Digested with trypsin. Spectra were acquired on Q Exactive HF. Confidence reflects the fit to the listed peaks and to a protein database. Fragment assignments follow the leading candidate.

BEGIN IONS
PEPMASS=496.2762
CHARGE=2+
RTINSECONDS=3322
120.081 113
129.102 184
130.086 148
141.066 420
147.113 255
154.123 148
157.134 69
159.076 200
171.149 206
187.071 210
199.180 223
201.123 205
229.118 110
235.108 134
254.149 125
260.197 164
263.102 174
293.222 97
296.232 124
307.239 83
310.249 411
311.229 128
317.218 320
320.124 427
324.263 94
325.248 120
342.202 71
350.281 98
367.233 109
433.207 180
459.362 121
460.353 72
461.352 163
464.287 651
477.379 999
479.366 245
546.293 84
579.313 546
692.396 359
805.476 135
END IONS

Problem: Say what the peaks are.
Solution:
147.113: y1
260.197: y2
317.218: y3
464.287: y4
579.313: y5
692.396: y6
805.476: y7
187.071: b2
129.102: y1-H2O
130.086: y1-NH3
159.076: a2
320.124: DFG internal
342.202: DLI internal
433.207: IDFG internal
120.081: immonium F

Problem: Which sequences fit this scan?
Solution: ADLIDFGLK (confident, 99%)

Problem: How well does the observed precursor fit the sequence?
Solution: That is an error of -0.8 ppm, since the calculated m/z is 496.2766.

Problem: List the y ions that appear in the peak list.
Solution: y1, y2, y3, y4, y5, y6 and y7.

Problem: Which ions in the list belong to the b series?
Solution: b2.